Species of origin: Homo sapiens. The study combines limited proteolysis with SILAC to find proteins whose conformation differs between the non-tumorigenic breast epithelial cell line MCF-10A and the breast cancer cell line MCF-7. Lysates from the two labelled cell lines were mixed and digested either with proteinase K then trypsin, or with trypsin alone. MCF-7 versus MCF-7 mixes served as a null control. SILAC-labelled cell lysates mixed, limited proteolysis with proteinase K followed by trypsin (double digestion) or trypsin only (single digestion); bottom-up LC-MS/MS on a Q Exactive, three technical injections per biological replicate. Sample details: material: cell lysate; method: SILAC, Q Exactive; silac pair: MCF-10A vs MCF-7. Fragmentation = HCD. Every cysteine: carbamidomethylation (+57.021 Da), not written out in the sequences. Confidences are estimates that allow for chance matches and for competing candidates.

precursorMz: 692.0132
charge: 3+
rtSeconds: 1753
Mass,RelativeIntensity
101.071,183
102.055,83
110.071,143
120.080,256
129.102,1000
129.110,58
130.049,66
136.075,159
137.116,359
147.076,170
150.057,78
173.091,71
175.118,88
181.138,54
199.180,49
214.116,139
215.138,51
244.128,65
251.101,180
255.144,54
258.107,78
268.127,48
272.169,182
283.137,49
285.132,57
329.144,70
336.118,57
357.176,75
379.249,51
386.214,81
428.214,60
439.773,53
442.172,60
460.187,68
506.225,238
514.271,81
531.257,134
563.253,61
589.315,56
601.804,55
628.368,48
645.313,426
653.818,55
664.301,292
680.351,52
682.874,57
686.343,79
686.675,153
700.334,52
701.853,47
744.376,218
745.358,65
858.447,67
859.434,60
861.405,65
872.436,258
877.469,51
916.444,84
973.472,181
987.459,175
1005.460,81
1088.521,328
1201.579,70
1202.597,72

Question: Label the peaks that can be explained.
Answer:
ion	m/z
y1 +R	175.118
y2 +P	272.169
y3 +N	386.214
y4 +Q	514.271
y5 +M	645.313
y6 +V	744.376
y7 +Q	872.436
y8 +D	987.459
y9 +T	1088.521
y10 +L	1201.579
y16++	916.444
y17++ +N	973.472
b7	745.358
b11	1202.597
b11++	601.804
y2-NH3	255.144
b8-H2O++	428.214
precursor-NH3+++	686.343
imm Q	101.071
imm E	102.055
precursor-NH3+++ isotope	686.675

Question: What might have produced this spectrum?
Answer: KNASNTEKLTDQVMQNPR, confident, 99%

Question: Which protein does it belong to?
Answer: Nucleosome assembly protein 1-like 4 (NAP1L4, Q99733), residues 19 to 36.